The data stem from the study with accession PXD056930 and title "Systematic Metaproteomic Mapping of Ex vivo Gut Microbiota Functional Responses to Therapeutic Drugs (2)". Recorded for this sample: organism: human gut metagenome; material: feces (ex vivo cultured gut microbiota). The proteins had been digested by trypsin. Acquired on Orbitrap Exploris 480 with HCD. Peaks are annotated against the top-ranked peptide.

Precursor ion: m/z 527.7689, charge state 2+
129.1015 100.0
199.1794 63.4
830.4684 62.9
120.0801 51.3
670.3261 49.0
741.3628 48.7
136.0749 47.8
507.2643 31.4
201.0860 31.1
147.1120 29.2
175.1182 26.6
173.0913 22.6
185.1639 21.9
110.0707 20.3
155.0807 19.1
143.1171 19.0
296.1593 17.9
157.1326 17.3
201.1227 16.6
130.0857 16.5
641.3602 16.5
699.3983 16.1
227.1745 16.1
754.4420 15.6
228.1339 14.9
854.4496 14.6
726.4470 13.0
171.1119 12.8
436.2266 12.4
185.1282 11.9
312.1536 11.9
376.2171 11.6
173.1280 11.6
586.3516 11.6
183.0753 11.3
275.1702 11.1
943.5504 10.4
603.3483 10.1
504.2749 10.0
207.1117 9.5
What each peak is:
mz,ion
120.0801,immonium F
136.0749,immonium Y
173.0913,a2
175.1182,y1
183.0753,b2-H2O
201.0860,b2
296.1593,b3-H2O
436.2266,y3
507.2643,y4
670.3261,y5
741.3628,y6
854.4496,y7
First choice: EALAYAFNR
ID confidence: 0.99
Alternative assignments: n/a
Molecular formula: C48H71N13O14
Bonds covered: 6 of 8
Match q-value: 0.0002
Residues the ladder does not order: E1-A2, F7-N8